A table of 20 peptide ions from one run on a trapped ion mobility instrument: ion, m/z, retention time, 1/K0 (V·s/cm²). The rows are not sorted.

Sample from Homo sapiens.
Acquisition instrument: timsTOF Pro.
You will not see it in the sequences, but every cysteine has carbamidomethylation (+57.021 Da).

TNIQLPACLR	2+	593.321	55.3	0.919
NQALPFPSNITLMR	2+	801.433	79.8	1.064
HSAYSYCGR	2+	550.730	12.2	0.851
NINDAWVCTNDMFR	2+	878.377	71.9	1.068
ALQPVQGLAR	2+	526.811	39.2	0.857
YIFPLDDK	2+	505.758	59.7	0.851
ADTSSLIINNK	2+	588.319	62.1	0.922
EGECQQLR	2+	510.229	14.7	0.827
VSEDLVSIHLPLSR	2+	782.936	69.7	1.096
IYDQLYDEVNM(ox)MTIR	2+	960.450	78.7	1.144
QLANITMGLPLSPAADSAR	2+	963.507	78.0	1.169
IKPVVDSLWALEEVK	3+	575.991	77.3	0.813
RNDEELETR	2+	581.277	12.6	0.890
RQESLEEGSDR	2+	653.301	10.6	0.908
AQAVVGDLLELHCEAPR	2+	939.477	63.0	1.212
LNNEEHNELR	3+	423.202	15.5	0.775
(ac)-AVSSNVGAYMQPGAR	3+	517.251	41.6	0.837
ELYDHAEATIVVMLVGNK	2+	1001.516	86.7	1.194
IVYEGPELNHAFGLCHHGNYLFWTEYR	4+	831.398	76.2	0.992
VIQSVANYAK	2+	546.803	33.8	0.885